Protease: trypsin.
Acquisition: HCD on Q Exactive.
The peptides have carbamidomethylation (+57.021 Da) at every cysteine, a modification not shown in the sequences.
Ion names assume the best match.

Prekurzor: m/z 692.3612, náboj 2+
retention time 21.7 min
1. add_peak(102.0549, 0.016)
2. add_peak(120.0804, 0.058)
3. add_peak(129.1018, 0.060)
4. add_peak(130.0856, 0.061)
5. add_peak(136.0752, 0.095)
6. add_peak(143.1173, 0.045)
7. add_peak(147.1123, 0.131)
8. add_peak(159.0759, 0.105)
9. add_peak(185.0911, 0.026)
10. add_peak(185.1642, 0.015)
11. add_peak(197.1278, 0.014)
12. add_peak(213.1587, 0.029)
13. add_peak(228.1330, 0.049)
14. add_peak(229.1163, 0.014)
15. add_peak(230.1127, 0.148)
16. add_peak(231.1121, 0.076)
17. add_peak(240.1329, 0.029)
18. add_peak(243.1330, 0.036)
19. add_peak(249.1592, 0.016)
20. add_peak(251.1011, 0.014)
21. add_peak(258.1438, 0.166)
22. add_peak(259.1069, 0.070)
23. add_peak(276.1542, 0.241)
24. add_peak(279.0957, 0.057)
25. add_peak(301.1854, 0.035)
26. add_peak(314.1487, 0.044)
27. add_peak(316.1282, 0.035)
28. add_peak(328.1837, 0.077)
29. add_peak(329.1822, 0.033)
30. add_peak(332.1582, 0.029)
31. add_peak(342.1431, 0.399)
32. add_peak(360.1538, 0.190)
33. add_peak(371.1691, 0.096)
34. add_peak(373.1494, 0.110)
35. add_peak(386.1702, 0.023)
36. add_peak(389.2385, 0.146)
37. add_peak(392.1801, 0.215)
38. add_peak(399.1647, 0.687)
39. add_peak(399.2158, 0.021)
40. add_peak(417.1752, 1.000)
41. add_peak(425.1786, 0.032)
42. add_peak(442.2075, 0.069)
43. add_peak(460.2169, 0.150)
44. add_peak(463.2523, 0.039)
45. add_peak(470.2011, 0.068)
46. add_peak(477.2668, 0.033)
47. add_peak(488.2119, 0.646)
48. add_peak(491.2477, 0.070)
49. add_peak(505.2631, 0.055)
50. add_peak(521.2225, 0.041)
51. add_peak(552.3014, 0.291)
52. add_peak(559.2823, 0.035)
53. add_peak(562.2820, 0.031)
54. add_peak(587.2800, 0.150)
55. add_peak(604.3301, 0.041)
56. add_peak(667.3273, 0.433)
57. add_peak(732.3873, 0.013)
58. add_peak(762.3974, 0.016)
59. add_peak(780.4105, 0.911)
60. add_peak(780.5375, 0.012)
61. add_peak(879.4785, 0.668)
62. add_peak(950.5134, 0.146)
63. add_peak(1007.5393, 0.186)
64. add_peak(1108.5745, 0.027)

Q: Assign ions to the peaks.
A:
* 102.0549 = imm(E)
* 120.0804 = imm(F)
* 129.1018 = y1-18
* 130.0856 = y1-17
* 136.0752 = imm(Y)
* 147.1123 = y1
* 159.0759 = internal TG
* 185.1642 = internal VI-28
* 213.1587 = internal VI
* 228.1330 = internal GAV
* 229.1163 = internal ID
* 230.1127 = internal TGA
* 243.1330 = internal IE
* 251.1011 = internal DY-28
* 258.1438 = y2-18
* 259.1069 = b2-17
* 276.1542 = y2
* 279.0957 = internal DY
* 328.1837 = internal VID
* 329.1822 = internal TGAV
* 360.1538 = b3-17
* 389.2385 = y3
* 392.1801 = internal IDY
* 417.1752 = b4-17
* 488.2119 = b5-17
* 491.2477 = internal VIDY
* 505.2631 = internal IDYI
* 521.2225 = internal DYIE
* 552.3014 = y4
* 587.2800 = b6-17
* 667.3273 = y5
* 762.3974 = y6-18
* 780.4105 = y6
* 879.4785 = y7
* 950.5134 = y8
* 1007.5393 = y9

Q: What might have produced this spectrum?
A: QFTGAVIDYIEK (firm)

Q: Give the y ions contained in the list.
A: y1, y2, y3, y4, y5, y6, y7, y8 and y9.

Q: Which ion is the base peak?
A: The peak at m/z 417.1752 is b4-17: the first 4 residues (QFTG), charge 1+ after loss of ammonia.

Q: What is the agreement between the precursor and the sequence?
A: The mass error is -0.2 ppm, as the calculated m/z is 692.3614.